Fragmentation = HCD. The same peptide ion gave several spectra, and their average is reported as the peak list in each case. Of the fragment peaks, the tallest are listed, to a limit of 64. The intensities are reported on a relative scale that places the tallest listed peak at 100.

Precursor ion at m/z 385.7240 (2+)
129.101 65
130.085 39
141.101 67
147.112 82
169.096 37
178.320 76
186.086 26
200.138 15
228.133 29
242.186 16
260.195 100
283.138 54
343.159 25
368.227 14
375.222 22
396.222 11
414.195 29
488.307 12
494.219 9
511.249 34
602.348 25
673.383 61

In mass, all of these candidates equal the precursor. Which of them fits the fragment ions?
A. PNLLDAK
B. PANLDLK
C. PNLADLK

Answer: B

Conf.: very strong
Labelled peaks: y(2) = 260.195 | y(1) = 147.112 | a(2) = 141.101 | y(1)-H2O = 129.101 | y(6) = 673.383 | b(3) = 283.138 | y(1)-NH3 = 130.085 | b(2) = 169.096 | b(5) = 511.249 | internal-ANLD = 414.195 | internal-NL = 228.133 | internal-AN = 186.086 | y(5) = 602.348 | internal-NLD = 343.159 | y(3) = 375.222 | y(2)-H2O = 242.186 | internal-NL-CO = 200.138 | a(4) = 368.227 | y(4) = 488.307 | b(4) = 396.222 | b(5)-NH3 = 494.219